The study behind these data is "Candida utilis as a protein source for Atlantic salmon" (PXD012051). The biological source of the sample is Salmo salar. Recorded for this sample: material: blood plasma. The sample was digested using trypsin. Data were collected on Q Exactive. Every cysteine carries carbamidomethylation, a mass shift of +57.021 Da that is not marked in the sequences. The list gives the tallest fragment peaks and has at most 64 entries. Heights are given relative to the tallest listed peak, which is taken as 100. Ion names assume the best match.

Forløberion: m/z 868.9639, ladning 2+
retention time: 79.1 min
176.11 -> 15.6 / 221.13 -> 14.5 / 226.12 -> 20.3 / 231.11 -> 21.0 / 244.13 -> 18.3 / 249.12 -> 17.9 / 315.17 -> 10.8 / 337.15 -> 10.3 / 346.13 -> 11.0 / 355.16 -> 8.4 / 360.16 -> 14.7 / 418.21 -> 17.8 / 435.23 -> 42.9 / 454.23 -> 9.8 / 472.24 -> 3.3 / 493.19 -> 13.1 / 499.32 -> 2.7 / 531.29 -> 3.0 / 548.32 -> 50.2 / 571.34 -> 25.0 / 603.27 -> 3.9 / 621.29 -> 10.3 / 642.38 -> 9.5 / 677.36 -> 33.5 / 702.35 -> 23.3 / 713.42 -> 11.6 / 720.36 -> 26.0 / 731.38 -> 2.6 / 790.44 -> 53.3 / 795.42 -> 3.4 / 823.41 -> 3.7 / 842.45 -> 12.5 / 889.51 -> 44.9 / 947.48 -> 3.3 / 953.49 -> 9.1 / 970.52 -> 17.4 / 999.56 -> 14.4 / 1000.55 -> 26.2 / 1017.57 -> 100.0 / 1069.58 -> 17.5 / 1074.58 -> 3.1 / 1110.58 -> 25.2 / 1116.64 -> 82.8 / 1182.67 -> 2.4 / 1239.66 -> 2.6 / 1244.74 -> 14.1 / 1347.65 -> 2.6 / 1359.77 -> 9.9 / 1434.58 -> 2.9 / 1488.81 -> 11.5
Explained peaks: 1017.57 y8 | 1116.64 y9 | 790.44 y6 | 548.32 y4 | 889.51 y7 | 435.23 y3 | 677.36 y5 | 1000.55 y8-NH3 | 720.36 b6 | 702.35 b6-H2O | 231.11 b2-H2O | 244.13 int. DK | 249.12 b2 | 418.21 y3-NH3 | 360.16 b3-H2O | 221.13 a2 | 999.56 y8-H2O | 1244.74 y10 | 493.19 b4 | 1488.81 y12 | 346.13 int. TED | 621.29 b5 | 1359.77 y11 | 603.27 b5-H2O | 795.42 y13^2 | 472.24 int. EDKV | 947.48 b8 | 531.29 y4-NH3
ID: FTEDKVQVLELPYR
Est. probability: 0.99
Alternative assignments: n/a
Chemical formula: C80H125N19O24 | Share of listed intensity explained: 75% | Bonds covered: 11 of 13 | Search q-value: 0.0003 | From protein: Antithrombin-III (antithrombin, Q9PTA8) | Taxon: Salmo salar | Observed mass: 1735.913 Da | Order not shown by the fragments: P12-R14